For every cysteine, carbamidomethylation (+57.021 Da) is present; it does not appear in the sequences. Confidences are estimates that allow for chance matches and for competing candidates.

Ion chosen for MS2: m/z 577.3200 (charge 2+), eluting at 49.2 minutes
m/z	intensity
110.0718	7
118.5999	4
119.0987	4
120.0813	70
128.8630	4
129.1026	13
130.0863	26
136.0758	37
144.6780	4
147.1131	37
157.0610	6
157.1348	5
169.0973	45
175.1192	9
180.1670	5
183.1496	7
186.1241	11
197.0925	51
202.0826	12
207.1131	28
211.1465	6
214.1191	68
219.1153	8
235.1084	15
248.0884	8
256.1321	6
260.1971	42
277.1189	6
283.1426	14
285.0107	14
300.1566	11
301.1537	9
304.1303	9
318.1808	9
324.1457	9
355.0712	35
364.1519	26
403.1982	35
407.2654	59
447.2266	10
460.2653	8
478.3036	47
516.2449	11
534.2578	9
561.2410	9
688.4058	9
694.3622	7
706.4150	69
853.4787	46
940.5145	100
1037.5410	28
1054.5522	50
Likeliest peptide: VNSFQ[Deamidated]VAFLK - confident
Mods: deamidation on Q5
Formula: C55H84N12O15
Calculated mass: 1152.6179 Da
Mass error: +6.5 ppm
Neutral mass: 1152.625 Da
Stretches of unproven order: Q5-V6
Ions assigned:
- 120.0813: immonium F
- 129.1026: y1-18
- 130.0863: y1-17
- 147.1131: y1
- 186.1241: a2
- 197.0925: b2-17
- 202.0826: internal-NS
- 207.1131: internal-SF-28
- 214.1191: b2
- 219.1153: internal-AF
- 235.1084: internal-SF
- 260.1971: y2
- 277.1189: internal-FQ[Deamidated]
- 283.1426: b3-18
- 300.1566: internal-Q[Deamidated]VA
- 301.1537: b3
- 318.1808: internal-VAF
- 364.1519: internal-SFQ[Deamidated]
- 407.2654: y3
- 447.2266: internal-FQ[Deamidated]VA
- 478.3036: y4
- 706.4150: y6
- 853.4787: y7
- 940.5145: y8
- 1037.5410: y9-17
- 1054.5522: y9

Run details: The material is from Homo sapiens. Digestion of the proteins employed trypsin. How were the ions fragmented? By HCD.